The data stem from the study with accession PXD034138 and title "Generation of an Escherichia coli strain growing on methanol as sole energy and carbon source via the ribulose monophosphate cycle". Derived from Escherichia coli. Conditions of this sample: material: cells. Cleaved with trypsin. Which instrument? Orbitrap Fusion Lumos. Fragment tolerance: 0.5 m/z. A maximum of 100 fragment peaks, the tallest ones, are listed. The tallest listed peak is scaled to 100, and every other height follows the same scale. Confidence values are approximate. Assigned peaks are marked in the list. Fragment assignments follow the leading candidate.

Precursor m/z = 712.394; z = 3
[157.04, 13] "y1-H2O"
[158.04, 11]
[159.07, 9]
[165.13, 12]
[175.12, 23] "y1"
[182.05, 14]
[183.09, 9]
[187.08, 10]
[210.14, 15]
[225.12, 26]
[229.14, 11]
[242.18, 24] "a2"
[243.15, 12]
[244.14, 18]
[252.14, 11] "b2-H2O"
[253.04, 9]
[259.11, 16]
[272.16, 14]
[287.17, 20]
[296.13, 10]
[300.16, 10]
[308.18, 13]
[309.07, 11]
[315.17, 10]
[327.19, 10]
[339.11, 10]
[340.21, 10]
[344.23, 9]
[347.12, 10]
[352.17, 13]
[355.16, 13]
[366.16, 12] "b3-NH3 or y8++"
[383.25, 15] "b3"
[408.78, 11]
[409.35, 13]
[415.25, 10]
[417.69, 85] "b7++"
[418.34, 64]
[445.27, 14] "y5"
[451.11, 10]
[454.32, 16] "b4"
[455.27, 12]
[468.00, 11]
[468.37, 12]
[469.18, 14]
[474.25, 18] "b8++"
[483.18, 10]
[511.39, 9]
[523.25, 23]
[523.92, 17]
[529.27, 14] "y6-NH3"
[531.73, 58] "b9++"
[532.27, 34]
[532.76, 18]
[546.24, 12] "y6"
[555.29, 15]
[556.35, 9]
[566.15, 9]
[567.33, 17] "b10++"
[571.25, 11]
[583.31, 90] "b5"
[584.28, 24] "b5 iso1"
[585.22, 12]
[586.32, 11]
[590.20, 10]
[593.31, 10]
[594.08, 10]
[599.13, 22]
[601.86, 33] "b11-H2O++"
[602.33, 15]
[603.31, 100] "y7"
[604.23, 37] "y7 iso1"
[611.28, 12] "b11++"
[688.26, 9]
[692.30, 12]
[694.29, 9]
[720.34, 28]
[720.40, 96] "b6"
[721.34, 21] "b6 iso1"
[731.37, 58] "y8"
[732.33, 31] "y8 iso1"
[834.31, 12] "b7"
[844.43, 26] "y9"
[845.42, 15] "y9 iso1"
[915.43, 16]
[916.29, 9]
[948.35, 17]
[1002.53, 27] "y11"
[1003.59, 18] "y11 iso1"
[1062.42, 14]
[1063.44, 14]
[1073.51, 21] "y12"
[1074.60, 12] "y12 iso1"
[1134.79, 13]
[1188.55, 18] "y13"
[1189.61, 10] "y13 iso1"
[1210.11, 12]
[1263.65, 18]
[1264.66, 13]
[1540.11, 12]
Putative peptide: RLLAEHNLDASAIKGTGVGGR
Confidence in the match: very strong, 99%
Alternative assignments: none in contention
Mods: none
Formula: C90H155N31O29
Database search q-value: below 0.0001